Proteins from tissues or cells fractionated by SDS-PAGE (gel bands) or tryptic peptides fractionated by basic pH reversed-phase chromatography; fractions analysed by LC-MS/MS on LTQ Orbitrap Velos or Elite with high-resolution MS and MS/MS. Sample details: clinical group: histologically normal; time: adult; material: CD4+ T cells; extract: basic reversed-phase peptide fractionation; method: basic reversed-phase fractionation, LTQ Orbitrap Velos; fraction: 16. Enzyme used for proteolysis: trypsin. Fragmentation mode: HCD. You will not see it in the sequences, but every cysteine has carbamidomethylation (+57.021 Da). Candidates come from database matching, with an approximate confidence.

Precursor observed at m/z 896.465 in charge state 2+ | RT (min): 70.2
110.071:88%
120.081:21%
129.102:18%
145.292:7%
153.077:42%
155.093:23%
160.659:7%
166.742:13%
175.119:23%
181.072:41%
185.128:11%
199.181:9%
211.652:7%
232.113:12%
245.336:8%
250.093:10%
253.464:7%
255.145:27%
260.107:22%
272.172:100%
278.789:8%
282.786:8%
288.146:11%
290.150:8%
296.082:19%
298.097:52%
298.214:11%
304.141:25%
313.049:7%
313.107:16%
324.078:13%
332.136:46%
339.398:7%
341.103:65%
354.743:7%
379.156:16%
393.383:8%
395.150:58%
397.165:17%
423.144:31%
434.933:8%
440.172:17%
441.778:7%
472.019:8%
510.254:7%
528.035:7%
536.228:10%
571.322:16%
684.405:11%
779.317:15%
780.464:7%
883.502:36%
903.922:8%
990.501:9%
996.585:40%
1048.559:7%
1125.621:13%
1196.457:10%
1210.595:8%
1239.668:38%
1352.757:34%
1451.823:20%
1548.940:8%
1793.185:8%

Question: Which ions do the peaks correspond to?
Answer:
175.119  y1
272.172  y2
571.322  y5
684.405  y6
883.502  y8
996.585  y9
1125.621  y10
1239.668  y11
1352.757  y12
1451.823  y13
181.072  b1
341.103  b2
440.172  b3
255.145  y2-NH3
779.317  b6-NH3
153.077  a1
313.107  a2
185.128  internal-LA
232.113  internal-CV-CO
260.107  internal-CV
110.071  immonium H

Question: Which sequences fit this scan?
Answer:
#1 (carb)-HCVLNELAQLGLEPR	99%

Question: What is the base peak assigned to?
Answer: Ion: y2. m/z: 272.172. Corresponds to the last 2 residues (PR), charge 1+.